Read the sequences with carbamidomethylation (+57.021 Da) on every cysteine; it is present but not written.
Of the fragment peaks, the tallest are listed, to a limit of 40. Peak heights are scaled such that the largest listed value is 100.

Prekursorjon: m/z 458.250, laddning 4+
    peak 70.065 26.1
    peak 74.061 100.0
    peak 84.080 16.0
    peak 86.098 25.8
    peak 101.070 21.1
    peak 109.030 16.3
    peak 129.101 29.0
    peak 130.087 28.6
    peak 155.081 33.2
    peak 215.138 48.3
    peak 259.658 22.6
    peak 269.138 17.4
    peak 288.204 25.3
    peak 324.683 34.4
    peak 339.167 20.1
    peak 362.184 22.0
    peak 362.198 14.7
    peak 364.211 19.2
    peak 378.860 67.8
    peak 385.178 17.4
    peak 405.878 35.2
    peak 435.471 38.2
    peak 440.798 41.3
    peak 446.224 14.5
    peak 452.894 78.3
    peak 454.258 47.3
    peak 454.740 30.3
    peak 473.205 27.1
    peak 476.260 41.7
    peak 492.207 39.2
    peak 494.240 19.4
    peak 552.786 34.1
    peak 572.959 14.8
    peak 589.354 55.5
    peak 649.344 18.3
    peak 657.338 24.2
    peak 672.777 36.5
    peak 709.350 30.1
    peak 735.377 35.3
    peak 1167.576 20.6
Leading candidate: unknown

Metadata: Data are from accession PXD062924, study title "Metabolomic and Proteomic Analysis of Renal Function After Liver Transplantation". The sample comes from Homo sapiens. Sample conditions: run type: pooled QC; method: iterative MS/MS, 8 µl injection, HSA/immunoglobulin depleted. Protease: trypsin. These are CID spectra.